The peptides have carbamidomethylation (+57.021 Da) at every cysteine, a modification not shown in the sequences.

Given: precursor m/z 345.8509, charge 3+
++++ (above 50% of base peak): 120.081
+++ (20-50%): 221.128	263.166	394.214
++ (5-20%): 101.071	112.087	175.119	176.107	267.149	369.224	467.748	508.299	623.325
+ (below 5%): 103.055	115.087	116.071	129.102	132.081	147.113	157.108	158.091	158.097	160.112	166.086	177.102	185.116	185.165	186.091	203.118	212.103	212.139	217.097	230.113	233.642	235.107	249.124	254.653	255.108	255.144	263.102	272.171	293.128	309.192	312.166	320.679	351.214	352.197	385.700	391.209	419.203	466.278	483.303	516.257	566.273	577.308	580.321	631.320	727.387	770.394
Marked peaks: 112.09 imm R-17, 120.08 imm F, 157.11 y1-18, 158.09 y1-17, 175.12 y1, 185.12 y3^2, 221.13 a2, 235.11 internal-FD-28, 249.12 b2, 254.65 y4-17^2, 255.14 y2-17, 263.10 internal-FD, 263.17 y4^2, 272.17 y2, 312.17 y5-17^2, 320.68 y5^2, 351.21 y3-18, 352.20 y3-17, 369.22 y3, 385.70 y6-17^2, 394.21 y6^2, 419.20 internal-FDR, 467.75 y7^2, 508.30 y4-17, 516.26 internal-FDRP, 566.27 internal-FFDR, 623.33 y5-17, 770.39 y6-17
Top candidate: TFFDRPPR (99%)
Formula: C48H70N14O12
Explained intensity: 80%
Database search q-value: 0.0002

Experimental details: Sampled organism(s): Synechococcus elongatus PCC 7942 = FACHB-805. Proteolysis was carried out with trypsin. Acquired on Q Exactive.